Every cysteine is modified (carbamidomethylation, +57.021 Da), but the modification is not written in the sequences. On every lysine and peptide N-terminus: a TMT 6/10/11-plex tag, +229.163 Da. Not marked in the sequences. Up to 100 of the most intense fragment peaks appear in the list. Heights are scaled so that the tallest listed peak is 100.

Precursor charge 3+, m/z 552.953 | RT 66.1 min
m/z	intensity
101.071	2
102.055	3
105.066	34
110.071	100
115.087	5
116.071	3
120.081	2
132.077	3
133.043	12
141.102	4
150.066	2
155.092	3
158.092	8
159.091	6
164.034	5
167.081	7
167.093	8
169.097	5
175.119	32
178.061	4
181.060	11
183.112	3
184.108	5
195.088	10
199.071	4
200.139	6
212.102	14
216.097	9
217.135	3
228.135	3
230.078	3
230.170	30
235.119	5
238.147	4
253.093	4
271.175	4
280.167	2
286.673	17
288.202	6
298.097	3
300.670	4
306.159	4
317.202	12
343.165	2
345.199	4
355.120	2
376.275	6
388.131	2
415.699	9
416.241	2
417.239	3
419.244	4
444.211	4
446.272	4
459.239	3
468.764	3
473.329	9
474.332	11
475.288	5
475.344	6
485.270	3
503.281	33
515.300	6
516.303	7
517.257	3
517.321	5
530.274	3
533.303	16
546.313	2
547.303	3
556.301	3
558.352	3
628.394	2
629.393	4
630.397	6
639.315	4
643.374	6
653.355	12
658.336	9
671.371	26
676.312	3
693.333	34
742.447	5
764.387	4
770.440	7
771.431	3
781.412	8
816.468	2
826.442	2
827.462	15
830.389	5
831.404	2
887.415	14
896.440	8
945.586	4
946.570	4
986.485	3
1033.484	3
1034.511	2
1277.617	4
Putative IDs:
1) SWPAVGHCSSALR - near certain
Formula: C69[13C]4H114N21[15N]O20S
Theoretical neutral mass: 1655.8405 Da
Matched intensity: 57%
Bond coverage: 10 of 12
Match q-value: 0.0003
Neutral mass: 1655.837 Da
Peak labels:
110.071,imm. H
133.043,imm. C(cam)
141.102,internal PA-CO
158.092,y1-NH3
159.091,imm. W
167.093,internal GH-CO
169.097,internal PA
175.119,y1
195.088,internal GH
228.135,internal AVG
230.170,tag ion
271.175,y2-NH3
288.202,y2
298.097,internal HC
317.202,b1
355.120,internal GHC
415.699,y7²⁺
444.211,y8²⁺
446.272,y4
475.288,a2
485.270,b2-H2O
503.281,b2
533.303,y5
643.374,a4
653.355,b4-H2O
671.371,b4
676.312,y6-NH3
693.333,y6
742.447,a5
770.440,b5
827.462,b6
830.389,y7
887.415,y8
986.485,y9

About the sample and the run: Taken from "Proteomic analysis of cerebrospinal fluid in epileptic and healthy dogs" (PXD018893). The sample was obtained from Canis lupus familiaris. The sample: material: cerebrospinal fluid. The protease used was trypsin. Acquired on Q Exactive Plus.